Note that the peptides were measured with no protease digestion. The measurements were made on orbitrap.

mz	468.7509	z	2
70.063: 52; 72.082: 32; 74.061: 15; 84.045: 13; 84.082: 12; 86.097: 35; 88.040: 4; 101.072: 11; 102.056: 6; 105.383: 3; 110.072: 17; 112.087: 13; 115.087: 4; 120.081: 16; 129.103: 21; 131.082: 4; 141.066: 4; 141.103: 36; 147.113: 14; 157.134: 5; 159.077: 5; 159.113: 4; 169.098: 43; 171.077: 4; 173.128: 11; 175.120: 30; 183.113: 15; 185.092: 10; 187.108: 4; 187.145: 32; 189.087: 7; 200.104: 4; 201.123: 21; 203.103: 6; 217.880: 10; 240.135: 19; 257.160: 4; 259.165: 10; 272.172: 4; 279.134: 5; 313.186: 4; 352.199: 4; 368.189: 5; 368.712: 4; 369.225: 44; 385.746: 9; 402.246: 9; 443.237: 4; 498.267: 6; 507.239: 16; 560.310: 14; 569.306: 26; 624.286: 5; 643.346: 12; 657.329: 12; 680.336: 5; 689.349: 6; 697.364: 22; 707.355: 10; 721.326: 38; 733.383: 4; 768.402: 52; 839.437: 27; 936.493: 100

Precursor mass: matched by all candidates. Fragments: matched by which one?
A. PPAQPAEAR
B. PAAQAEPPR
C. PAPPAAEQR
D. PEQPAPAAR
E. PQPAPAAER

Option B, PAAQAEPPR. b and y ion matches: 2 for A, 10 for B, 4 for C, 2 for D and 2 for E.

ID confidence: 99%
Annotated peaks: 70.063: immonium P; 84.045: immonium E-H2O; 101.072: immonium Q; 102.056: immonium E; 112.087: immonium R-NH3; 141.103: a2; 169.098: b2; 175.120: y1; 240.135: b3; 272.172: y2; 352.199: y3-NH3; 369.225: y3; 498.267: y4; 569.306: y5; 680.336: y6-NH3; 697.364: y6; 768.402: y7; 839.437: y8; 936.493: prec